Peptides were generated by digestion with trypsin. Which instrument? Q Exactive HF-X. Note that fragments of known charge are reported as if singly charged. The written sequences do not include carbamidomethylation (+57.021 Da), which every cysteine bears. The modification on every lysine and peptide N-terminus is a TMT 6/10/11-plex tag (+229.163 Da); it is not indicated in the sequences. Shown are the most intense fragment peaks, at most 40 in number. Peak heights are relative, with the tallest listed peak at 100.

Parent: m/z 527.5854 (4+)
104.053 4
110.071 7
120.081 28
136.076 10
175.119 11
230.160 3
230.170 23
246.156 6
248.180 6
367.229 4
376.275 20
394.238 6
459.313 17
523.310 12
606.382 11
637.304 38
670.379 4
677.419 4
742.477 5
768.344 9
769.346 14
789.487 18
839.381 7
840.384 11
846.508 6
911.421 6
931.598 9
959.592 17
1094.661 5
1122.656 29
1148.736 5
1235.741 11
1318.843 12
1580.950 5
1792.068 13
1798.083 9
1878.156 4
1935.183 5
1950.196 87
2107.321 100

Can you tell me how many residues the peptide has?
A total of 12 residues.

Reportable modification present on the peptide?
None to report.

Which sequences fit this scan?
KSDGIYIINLKR, confident

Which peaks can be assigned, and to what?
prec (2107.32), b6 (1122.66), whole tag (230.17), b3 (789.49), b5 (959.59), y9 (1318.84), b7 (1235.74), y1 (175.12), immonium Y (136.08), a5 (931.60), b4 (846.51), y7 (1148.74), a6 (1094.66), y4-NH3 (742.48)